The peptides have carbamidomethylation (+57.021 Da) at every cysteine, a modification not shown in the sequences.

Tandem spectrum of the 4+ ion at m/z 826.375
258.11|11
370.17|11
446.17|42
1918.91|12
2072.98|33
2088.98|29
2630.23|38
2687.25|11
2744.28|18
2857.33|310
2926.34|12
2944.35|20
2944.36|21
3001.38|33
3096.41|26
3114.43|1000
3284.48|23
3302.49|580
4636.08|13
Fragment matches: {"y20": 1918.91, "y22": 2088.98, "y28": 2630.23, "y29": 2687.25, "y30": 2744.28, "y31": 2857.33, "y32": 2944.35, "y33": 3001.38, "b5": 446.17, "y32-H2O": 2926.34, "parent": 3302.49}
Interpretation: GM(ox)PGSP(ox)GGPGSDGKP(ox)GPP(ox)GSQGESGRP(ox)GPP(ox)GPSGPR
Conf.: speculative
Could also be: GMP(ox)GSP(ox)GGPGSDGKP(ox)GPP(ox)GSQGESGRP(ox)GP(ox)PGPSGPR (speculative)
Neutral mass: 3301.471 Da

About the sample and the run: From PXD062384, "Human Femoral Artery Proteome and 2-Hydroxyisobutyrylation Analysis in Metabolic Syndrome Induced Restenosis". Sample species: Homo sapiens. Digest: trypsin. Instrument of acquisition: timsTOF Pro. Fragments with a clear isotope pattern were recalculated as singly charged ions.